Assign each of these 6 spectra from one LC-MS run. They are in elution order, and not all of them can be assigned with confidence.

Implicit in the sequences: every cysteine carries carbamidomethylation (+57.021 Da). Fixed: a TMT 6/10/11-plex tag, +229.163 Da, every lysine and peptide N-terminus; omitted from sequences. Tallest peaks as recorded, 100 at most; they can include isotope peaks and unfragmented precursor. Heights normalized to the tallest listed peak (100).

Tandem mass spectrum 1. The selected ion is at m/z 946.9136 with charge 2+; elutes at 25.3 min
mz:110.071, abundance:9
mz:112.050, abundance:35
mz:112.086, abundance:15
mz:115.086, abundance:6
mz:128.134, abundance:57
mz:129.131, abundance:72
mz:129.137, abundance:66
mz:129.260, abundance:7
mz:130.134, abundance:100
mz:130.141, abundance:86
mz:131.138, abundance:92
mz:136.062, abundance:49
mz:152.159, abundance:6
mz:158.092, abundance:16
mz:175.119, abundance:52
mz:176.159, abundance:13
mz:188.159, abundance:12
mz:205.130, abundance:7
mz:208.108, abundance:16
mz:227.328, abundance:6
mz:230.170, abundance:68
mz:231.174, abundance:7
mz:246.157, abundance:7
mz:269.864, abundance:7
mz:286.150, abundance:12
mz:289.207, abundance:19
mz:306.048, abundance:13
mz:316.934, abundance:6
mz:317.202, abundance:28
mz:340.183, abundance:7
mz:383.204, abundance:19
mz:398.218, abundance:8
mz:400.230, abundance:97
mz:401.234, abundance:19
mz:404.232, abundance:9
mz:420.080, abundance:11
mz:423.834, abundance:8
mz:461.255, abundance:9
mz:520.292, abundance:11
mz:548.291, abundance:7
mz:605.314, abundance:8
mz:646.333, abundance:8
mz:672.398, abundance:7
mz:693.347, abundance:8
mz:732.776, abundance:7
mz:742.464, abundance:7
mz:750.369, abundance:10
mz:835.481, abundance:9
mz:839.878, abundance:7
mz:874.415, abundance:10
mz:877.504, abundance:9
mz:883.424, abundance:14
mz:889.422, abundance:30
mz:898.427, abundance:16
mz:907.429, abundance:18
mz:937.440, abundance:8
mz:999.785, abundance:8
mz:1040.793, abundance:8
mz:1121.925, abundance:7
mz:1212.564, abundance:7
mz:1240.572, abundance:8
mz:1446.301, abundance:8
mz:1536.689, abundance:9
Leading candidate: SSGSGSGSTSAGSSS(ph)PGAR 55% or SSGSGSGSTS(ph)AGSSSPGAR 15% or SSGSGSGSTSAGS(ph)SSPGAR 10% or SSGSGS(ph)GSTSAGSSSPGAR 5% or something unlisted 15%
These differ only in where the modification sits.
Taxon: Homo sapiens
What each peak is for the leading candidate:
- 112.086: imm(R-NH3)
- 128.134: reporter ion
- 129.131: reporter ion
- 129.137: reporter ion
- 130.134: reporter ion
- 130.141: reporter ion
- 131.138: reporter ion
- 158.092: y1-NH3
- 175.119: y1
- 230.170: cleaved tag
- 231.174: cleaved tag M+1
- 246.157: y2
- 286.150: y3-NH3
- 289.207: a1
- 317.202: b1
- 383.204: y4-NH3
- 400.230: y4
- 401.234: y4 M+1
- 404.232: b2
- 461.255: b3
- 520.292: a4
- 548.291: b4
- 605.314: b5
- 937.440: b9

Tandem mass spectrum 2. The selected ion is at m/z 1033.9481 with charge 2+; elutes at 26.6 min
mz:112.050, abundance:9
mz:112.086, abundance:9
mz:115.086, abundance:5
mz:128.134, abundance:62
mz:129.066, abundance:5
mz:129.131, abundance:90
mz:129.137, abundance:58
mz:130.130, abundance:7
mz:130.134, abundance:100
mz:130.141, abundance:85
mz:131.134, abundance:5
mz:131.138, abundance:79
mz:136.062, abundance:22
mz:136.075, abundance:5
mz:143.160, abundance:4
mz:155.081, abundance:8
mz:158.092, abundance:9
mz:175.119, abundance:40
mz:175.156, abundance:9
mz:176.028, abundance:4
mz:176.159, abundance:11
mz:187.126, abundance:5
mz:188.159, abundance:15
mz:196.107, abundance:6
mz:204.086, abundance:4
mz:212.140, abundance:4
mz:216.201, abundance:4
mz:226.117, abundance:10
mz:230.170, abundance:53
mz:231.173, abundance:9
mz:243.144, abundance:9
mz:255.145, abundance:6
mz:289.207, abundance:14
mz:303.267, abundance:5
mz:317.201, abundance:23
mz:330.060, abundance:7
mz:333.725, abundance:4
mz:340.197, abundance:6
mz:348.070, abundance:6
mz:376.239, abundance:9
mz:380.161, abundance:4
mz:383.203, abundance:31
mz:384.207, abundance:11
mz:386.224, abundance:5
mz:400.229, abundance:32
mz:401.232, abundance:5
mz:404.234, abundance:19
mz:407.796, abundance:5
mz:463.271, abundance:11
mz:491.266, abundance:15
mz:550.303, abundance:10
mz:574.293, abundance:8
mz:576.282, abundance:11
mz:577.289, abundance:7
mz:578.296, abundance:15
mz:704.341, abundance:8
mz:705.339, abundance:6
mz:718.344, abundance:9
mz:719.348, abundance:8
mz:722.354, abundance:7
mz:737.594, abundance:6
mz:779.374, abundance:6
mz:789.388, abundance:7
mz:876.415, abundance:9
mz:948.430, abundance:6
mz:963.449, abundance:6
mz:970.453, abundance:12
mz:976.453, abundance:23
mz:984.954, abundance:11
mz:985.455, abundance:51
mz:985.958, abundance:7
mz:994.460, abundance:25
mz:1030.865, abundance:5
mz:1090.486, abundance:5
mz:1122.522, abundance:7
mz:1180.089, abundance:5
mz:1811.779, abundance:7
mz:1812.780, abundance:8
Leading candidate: SSSSGSGS(ph)GSTSAGSSSPGAR 55% or SSSSGSGSGS(ph)TSAGSSSPGAR 25% or SSSSGSGSGST(ph)SAGSSSPGAR 15%
These differ only in where the modification sits.
Taxon: Homo sapiens
What each peak is for the leading candidate:
- 112.086: imm(R-NH3)
- 128.134: reporter ion
- 129.066: int AG
- 129.131: reporter ion
- 129.137: reporter ion
- 130.130: reporter ion
- 130.134: reporter ion
- 130.141: reporter ion
- 131.134: reporter ion
- 131.138: reporter ion
- 155.081: int PG
- 158.092: y1-NH3
- 175.119: y1
- 226.117: int PGA
- 230.170: cleaved tag
- 231.173: cleaved tag M+1
- 289.207: a1
- 317.201: b1
- 376.239: a2
- 383.203: y4-NH3
- 384.207: y4-NH3 M+1
- 386.224: b2-H2O
- 400.229: y4
- 401.232: y4 M+1
- 404.234: b2
- 463.271: a3
- 491.266: b3
- 550.303: a4
- 574.293: y6
- 578.296: b4
- 704.341: b6-H2O
- 705.339: b6-H2O M+1
- 718.344: y8
- 719.348: y8 M+1
- 722.354: b6
- 779.374: b7
- 789.388: y9
- 876.415: y10
- 984.954: parent-H3PO4^2

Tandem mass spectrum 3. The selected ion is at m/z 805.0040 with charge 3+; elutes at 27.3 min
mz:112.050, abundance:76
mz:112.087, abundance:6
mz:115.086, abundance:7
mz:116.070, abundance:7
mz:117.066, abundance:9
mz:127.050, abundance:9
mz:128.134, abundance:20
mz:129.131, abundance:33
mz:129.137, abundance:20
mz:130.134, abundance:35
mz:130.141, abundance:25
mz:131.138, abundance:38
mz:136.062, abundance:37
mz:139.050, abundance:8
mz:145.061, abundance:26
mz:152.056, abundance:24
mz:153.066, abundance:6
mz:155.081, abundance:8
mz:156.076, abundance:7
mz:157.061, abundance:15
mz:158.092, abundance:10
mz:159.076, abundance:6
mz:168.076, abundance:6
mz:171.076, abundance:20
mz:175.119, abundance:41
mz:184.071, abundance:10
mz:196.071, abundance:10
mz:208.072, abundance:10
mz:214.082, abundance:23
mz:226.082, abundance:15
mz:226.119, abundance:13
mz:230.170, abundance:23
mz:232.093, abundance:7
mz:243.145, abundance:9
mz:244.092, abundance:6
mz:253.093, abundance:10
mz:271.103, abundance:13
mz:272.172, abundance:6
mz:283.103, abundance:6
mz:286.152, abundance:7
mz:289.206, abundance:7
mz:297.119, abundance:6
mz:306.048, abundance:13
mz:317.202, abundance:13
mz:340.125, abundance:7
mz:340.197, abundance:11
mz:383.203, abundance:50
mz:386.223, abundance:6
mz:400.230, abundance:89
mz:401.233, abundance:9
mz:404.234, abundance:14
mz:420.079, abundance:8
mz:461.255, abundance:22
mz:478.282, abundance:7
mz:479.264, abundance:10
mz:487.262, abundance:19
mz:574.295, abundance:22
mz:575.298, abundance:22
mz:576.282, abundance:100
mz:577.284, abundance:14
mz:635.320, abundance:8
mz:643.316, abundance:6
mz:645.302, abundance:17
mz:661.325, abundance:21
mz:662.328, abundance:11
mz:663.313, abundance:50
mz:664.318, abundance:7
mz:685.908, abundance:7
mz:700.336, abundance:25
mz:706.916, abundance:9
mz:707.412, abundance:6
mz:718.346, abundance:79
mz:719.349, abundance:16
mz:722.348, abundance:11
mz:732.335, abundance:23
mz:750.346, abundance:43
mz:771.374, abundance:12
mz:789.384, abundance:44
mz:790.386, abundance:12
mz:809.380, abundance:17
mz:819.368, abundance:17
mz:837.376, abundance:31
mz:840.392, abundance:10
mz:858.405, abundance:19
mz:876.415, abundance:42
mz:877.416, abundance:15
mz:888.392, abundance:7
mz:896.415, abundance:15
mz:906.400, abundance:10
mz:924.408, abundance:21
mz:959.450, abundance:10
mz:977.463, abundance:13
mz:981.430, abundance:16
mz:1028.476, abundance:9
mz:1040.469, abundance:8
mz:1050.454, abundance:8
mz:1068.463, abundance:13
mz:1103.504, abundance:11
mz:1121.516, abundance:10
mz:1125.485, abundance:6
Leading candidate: SSGN(deam)S(ph)SSSGSGSGSTSAGSSSPGAR 90%
Mods: deamidation on N4 and phosphorylation on S5; Taxon: Homo sapiens
What each peak is:
- 112.087: imm(R-NH3)
- 117.066: int SG-CO
- 127.050: int SG-H2O
- 128.134: reporter ion
- 129.131: reporter ion
- 129.137: reporter ion
- 130.134: reporter ion
- 130.141: reporter ion
- 131.138: reporter ion
- 145.061: int SG
- 155.081: int PG
- 158.092: y1-NH3
- 159.076: int SA
- 175.119: y1
- 214.082: int SSG-H2O
- 226.119: int PGA
- 230.170: cleaved tag
- 232.093: int SSG
- 286.152: y3-NH3
- 289.206: a1
- 317.202: b1
- 383.203: y4-NH3
- 386.223: b2-H2O
- 400.230: y4
- 401.233: y4 M+1
- 404.234: b2
- 461.255: b3
- 487.262: y5
- 574.295: y6
- 576.282: b4
- 577.284: b4 M+1
- 643.316: y7-H2O
- 645.302: b5-H3PO4
- 661.325: y7
- 662.328: y7 M+1
- 700.336: y8-H2O
- 718.346: y8
- 719.349: y8 M+1
- 732.335: b6-H3PO4
- 771.374: y9-H2O
- 789.384: y9
- 790.386: y9 M+1
- 819.368: b7-H3PO4
- 858.405: y10-H2O
- 876.415: y10
- 877.416: y10 M+1
- 906.400: b8-H3PO4
- 959.450: y11-H2O
- 977.463: y11
- 1050.454: b10-H3PO4
- 1103.504: y13-H2O
- 1121.516: y13

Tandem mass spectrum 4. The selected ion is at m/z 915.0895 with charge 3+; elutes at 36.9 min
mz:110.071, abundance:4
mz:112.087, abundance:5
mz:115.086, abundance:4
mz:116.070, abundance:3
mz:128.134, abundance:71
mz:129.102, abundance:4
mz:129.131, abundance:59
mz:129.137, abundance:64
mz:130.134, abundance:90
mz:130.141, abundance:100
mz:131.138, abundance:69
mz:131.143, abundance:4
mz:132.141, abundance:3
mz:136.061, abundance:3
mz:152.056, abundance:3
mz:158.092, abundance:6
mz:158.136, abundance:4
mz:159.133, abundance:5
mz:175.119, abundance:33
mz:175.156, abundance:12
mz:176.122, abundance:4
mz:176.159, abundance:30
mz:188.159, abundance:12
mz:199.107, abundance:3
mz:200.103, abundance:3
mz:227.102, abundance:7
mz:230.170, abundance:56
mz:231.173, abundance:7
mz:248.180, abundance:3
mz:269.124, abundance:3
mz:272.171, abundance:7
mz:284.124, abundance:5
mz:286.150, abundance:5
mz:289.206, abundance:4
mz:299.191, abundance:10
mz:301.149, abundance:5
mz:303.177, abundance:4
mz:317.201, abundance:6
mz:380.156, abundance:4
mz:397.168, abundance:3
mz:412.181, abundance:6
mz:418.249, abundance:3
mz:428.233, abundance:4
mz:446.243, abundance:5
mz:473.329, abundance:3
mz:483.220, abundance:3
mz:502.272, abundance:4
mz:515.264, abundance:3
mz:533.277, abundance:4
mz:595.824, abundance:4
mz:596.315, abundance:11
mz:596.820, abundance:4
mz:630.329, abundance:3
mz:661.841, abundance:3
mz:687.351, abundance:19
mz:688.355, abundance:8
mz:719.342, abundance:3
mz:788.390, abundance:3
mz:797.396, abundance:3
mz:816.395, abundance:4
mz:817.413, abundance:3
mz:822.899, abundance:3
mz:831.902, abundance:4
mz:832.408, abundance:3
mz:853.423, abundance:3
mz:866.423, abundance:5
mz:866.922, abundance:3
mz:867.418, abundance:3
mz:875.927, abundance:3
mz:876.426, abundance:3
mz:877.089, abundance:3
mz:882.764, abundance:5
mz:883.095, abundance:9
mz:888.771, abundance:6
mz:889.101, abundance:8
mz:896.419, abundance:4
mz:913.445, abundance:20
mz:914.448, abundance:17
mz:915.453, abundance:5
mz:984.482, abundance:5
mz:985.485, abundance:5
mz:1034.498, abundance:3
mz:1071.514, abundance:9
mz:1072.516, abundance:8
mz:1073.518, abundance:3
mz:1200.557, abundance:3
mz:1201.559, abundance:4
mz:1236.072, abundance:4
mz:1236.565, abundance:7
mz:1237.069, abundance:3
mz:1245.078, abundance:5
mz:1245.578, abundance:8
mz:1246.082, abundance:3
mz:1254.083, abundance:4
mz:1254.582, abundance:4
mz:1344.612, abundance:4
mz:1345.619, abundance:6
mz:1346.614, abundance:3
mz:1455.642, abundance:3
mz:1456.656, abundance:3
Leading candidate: SESGEKNEGS(ph)ESAPEGQAQQR 98%
Mods: phosphorylation on S10; Taxon: Homo sapiens; Termini: one end was not made by the enzyme
What each peak is:
- 112.087: imm(R-NH3)
- 128.134: reporter ion
- 129.131: reporter ion
- 129.137: reporter ion
- 130.134: reporter ion
- 130.141: reporter ion
- 131.138: reporter ion
- 131.143: reporter ion
- 132.141: reporter ion M+1
- 158.092: y1-NH3
- 175.119: y1
- 176.122: y1 M+1
- 230.170: cleaved tag
- 231.173: cleaved tag M+1
- 284.124: int PEG
- 286.150: y2-NH3
- 289.206: a1
- 303.177: y2
- 317.201: b1
- 412.181: int PEGQ
- 418.249: a2
- 428.233: b2-H2O
- 446.243: b2
- 483.220: int PEGQA
- 502.272: y4
- 515.264: b3-H2O
- 533.277: b3
- 595.824: b7^2
- 630.329: y5
- 687.351: y6
- 688.355: y6 M+1
- 719.342: b5
- 816.395: y7
- 896.419: y8-NH3
- 913.445: y8
- 914.448: y8 M+1
- 915.453: y8 M+2
- 984.482: y9
- 985.485: y9 M+1
- 1071.514: y10
- 1072.516: y10 M+1
- 1073.518: y10 M+2
- 1200.557: y11
- 1201.559: y11 M+1
- 1455.642: y14-H3PO4
- 1456.656: y14-H3PO4 M+1

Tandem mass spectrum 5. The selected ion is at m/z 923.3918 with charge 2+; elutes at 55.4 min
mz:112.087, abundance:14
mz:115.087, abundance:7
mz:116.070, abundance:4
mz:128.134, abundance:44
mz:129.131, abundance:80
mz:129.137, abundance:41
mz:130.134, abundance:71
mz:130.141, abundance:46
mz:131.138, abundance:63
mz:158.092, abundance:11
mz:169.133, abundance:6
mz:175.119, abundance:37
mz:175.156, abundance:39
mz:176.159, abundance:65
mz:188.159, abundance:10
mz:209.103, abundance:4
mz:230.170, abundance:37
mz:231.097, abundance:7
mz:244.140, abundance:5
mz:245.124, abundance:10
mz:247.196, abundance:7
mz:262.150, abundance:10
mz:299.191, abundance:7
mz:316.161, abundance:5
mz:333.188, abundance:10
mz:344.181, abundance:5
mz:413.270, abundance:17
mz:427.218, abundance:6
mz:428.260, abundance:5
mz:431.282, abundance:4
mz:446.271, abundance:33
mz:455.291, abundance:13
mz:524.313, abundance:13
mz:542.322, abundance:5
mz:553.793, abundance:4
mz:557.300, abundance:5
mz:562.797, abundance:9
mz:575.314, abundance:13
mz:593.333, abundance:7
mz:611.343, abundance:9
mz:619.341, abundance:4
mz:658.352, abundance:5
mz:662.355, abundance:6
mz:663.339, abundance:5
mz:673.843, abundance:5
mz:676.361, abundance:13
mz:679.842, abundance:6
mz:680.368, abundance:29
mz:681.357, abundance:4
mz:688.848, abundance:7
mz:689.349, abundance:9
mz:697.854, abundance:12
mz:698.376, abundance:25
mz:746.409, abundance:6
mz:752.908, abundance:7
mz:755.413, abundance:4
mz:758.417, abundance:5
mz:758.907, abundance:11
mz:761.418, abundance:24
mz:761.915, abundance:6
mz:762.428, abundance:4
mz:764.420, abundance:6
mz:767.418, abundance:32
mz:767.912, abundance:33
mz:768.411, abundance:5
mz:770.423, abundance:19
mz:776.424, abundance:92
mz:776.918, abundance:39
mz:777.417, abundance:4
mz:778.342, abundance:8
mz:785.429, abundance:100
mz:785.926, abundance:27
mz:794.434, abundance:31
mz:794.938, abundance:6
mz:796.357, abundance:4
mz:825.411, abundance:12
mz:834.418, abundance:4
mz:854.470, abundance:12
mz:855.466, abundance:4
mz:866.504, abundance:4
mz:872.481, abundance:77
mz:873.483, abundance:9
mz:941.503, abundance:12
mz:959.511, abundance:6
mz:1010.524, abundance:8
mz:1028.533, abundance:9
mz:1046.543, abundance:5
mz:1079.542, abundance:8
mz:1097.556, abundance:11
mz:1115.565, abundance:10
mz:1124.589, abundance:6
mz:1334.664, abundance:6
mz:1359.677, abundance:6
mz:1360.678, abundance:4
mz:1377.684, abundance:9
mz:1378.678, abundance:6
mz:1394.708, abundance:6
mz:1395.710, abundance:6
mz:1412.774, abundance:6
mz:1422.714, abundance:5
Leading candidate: S(ph)RSS(ph)S(ph)PVTELASR 45% or S(ph)RS(ph)SS(ph)PVTELASR 40% or S(ph)RS(ph)S(ph)SPVTELASR 10%
These differ only in where the modification sits.
Taxon: Homo sapiens
What each peak is for the leading candidate:
- 112.087: imm(R-NH3)
- 128.134: reporter ion
- 129.131: reporter ion
- 129.137: reporter ion
- 130.134: reporter ion
- 130.141: reporter ion
- 131.138: reporter ion
- 158.092: y1-NH3
- 175.119: y1
- 230.170: cleaved tag
- 244.140: y2-H2O
- 245.124: y2-NH3
- 262.150: y2
- 316.161: y3-NH3
- 333.188: y3
- 344.181: int TEL
- 427.218: int PVTE
- 428.260: y4-H2O
- 446.271: y4
- 455.291: b2-H3PO4
- 542.322: b3-H3PO4
- 557.300: y5-H2O
- 575.314: y5
- 611.343: int PVTELA
- 658.352: y6-H2O
- 676.361: y6
- 854.470: y8-H2O
- 872.481: y8
- 873.483: y8 M+1
- 941.503: y9-H3PO4

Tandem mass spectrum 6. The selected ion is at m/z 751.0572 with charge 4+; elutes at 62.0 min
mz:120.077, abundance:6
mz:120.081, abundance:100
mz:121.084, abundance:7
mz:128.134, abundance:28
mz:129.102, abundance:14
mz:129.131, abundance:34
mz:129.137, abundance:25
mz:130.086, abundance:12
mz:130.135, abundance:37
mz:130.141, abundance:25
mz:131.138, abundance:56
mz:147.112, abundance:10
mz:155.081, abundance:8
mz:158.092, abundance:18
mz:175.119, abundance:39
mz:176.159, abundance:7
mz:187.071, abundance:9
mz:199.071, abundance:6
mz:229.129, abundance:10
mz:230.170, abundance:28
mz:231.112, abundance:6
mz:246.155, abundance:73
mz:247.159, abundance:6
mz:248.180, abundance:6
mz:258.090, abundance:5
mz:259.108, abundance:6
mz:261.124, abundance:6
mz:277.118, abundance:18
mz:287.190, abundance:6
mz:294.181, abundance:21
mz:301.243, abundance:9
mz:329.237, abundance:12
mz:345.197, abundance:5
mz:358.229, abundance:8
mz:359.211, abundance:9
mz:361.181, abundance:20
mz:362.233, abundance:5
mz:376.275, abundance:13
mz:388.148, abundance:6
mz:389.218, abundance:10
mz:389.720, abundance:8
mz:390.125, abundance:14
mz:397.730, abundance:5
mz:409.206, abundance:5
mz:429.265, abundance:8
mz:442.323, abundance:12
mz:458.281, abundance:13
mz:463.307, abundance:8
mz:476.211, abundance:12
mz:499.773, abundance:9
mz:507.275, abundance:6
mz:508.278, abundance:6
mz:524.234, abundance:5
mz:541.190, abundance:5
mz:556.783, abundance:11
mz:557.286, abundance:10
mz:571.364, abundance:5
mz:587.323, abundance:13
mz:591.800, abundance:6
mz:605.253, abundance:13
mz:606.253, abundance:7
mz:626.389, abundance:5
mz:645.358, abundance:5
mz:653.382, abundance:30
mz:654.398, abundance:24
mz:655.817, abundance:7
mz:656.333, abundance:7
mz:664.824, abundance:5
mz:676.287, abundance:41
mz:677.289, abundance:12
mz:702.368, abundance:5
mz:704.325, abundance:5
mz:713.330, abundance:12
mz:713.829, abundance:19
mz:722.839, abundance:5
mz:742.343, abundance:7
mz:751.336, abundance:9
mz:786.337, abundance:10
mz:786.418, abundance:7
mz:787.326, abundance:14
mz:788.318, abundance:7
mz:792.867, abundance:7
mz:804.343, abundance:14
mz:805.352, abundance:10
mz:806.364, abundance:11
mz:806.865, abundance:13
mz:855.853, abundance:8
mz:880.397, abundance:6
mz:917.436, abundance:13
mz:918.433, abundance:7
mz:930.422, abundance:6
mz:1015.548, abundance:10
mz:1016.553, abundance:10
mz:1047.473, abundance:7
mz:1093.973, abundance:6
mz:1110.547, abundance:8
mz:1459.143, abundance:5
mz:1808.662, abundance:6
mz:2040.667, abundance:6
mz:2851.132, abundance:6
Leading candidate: GAAS(ph)QARGSDS(ph)EDGEFEIQAEDDAR selected as M+1 75% or GAASQARGS(ph)DS(ph)EDGEFEIQAEDDAR selected as M+1 15%
These differ only in where the modification sits.
Taxon: Homo sapiens
What each peak is for the leading candidate:
- 120.081: imm(F)
- 121.084: imm(F) M+1
- 128.134: reporter ion
- 129.131: reporter ion
- 129.137: reporter ion
- 130.135: reporter ion
- 130.141: reporter ion
- 131.138: reporter ion
- 158.092: y1-NH3
- 175.119: y1
- 229.129: y2-NH3
- 230.170: cleaved tag
- 246.155: y2
- 247.159: y2 M+1
- 287.190: b1
- 358.229: b2
- 361.181: y3
- 429.265: b3
- 476.211: y4
- 556.783: b10-H3PO4^2
- 557.286: b10-H3PO4^2 M+1
- 605.253: y5
- 606.253: y5 M+1
- 676.287: y6
- 677.289: y6 M+1
- 786.337: y7-H2O
- 787.326: y7-NH3
- 804.343: y7
- 805.352: y7 M+1
- 917.436: y8
- 918.433: y8 M+1

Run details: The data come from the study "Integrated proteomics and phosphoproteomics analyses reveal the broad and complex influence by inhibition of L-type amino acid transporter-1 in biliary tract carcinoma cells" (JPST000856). Biological source: Homo sapiens. Recorded for this sample: strain: KKU-100; material: biliary tract cancer cells; extract: IMAC phosphopeptide enrichment. Peptides were generated by digestion with trypsin. The instrument was Q Exactive.